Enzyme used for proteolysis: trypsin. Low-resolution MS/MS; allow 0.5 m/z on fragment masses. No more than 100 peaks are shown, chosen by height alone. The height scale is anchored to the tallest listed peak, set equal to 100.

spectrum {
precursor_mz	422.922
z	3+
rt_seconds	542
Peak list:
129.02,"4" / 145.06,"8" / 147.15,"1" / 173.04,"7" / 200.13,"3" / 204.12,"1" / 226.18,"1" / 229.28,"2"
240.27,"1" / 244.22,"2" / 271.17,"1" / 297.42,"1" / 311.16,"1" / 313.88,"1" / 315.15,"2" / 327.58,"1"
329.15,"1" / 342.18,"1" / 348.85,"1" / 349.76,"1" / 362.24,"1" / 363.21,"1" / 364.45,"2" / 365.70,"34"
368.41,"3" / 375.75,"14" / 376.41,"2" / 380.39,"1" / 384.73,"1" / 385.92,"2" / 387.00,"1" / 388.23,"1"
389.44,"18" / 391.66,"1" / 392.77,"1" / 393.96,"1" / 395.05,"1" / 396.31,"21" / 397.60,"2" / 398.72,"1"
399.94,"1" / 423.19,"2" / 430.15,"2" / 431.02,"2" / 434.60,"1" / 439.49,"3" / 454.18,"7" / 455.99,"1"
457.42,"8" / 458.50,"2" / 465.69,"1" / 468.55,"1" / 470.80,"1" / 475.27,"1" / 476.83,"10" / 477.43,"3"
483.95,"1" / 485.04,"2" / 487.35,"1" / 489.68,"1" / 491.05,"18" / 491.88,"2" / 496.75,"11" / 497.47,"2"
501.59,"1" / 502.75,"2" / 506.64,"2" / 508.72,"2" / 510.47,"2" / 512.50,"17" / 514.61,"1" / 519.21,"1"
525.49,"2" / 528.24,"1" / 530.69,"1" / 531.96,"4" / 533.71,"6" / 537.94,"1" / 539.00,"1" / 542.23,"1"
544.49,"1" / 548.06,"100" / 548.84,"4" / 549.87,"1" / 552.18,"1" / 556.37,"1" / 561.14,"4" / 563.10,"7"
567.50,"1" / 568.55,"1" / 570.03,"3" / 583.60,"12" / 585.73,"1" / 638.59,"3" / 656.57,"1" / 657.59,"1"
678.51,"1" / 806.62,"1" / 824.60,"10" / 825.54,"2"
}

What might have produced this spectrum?
TAAAKPAAKAAAKP
Assignment confidence: very strong

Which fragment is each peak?
mz,ion
145.06,a2
173.04,b2
229.28,y5^2
365.70,y12^3
389.44,y13^3
457.42,y5
458.50,y5 13C
476.83,y10^2 or b11^2
512.50,y11^2 or b12^2
548.06,y12^2
583.60,y13^2
824.60,y9
825.54,y9 13C

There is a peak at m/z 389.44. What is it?
The peak at m/z 389.44 is assigned to y13^3, which represents the last 13 residues (AAAKPAAKAAAKP), charge 3+.